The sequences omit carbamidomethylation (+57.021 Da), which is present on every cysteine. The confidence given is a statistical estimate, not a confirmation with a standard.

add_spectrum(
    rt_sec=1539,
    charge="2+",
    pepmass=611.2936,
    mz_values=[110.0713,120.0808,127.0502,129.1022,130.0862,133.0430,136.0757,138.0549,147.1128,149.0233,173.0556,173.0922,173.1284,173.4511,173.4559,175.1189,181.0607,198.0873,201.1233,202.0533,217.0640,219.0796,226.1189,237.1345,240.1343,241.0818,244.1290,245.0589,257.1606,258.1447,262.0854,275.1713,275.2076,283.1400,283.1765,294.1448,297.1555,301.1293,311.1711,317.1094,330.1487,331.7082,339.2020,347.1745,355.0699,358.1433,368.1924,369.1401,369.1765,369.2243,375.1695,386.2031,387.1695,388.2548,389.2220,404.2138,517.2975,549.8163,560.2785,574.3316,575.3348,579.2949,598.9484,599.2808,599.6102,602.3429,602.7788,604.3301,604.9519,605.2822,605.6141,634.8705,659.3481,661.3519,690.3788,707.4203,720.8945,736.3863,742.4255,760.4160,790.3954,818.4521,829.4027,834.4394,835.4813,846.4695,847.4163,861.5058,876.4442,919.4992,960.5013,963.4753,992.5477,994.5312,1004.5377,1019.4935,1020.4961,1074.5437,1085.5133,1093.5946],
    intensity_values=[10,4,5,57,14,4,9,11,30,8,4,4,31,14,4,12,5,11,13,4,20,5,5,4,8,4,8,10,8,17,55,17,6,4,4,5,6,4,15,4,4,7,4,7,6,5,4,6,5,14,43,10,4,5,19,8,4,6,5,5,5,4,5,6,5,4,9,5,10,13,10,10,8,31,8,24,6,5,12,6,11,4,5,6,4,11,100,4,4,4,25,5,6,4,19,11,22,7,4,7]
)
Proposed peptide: M[Oxidation]NIGEGSLEQK
Conf.: 99%
Mods: oxidation on M1; Calculated mass: 1220.5707 Da; Precursor error: +1.6 ppm; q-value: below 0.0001; Neutral mass: 1220.573 Da; Order not shown by the fragments: none
Ions assigned:
y8+ 847.4163
y1-H2O+ 129.1022
b2+ 262.0854
b3+ 375.1695
y6+ 661.3519
y1+ 147.1128
y9+ 960.5013
y2+ 275.1713
y2-NH3+ 258.1447
b3-CH4SO+ 311.1711
y1-NH3+ 130.0862
y7+ 790.3954
b2-CH4SO+ 198.0873
b2-NH3+ 245.0589
y3-H2O+ 386.2031
parent-NH3++ 602.7788
y2-H2O+ 257.1606
y3+ 404.2138
y10+ 1074.5437
a3+ 347.1745
y5+ 604.3301
b3-NH3+ 358.1433
y8-H2O+ 829.4027
y4+ 517.2975
parent-CH4SO++ 579.2949
b4-CH4SO+ 368.1924
Probable co-eluting peptide: KTMSSSLVLQK, 2+, precursor 611.35. Ions: y3+ 388.2548, b8+ 834.4394, y8+ 861.5058, y9+ 992.5477, y10+ 1093.5946

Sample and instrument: The study's record names Sulfurospirillum multivorans and Sulfurospirillum cavolei NBRC 109482. Recorded for this sample: material: cells; extract: crude extract, short SDS gel cleanup. Protease: trypsin. Precursors were fragmented using HCD; instrument: Orbitrap Fusion.